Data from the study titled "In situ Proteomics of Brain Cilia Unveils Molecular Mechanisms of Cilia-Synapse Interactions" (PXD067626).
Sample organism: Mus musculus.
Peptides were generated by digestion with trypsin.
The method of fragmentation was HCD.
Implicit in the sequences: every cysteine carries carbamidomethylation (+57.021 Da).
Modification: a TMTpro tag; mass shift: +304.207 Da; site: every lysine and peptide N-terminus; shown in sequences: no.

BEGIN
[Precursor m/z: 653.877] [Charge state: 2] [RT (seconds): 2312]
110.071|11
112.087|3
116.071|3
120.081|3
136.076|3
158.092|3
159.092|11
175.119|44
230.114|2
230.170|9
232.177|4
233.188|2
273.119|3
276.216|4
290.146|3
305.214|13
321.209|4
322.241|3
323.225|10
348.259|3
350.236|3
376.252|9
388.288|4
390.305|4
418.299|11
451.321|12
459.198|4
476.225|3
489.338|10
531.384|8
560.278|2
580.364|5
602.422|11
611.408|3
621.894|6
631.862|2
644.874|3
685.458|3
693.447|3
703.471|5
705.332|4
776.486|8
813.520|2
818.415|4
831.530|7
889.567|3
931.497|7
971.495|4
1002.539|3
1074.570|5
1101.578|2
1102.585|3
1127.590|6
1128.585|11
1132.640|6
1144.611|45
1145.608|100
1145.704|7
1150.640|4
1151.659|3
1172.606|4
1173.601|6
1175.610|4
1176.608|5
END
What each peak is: [(175.119, "y1 +R"), (290.146, "y2 +D"), (476.225, "y3 +W"), (705.332, "y5 +TQ"), (818.415, "y6 +L"), (931.497, "y7 +I"), (376.252, "b1 +A"), (489.338, "b2 +I"), (602.422, "b3 +L"), (703.471, "b4 +T"), (831.530, "b5 +Q"), (1132.640, "b7 +WD"), (158.092, "y1-17"), (273.119, "y2-17"), (459.198, "y3-17"), (685.458, "b4-18"), (813.520, "b5-18"), (348.259, "a1"), (644.874, "precursor-18^2"), (112.087, "immonium R-17"), (159.092, "immonium W"), (305.214, "intact tag")]
What it could be:
1. AILTQWDR, probability 99%
Modified residues: only the fixed ones; Monoisotopic mass: 1305.7366 Da; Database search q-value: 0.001; Stretches of unproven order: none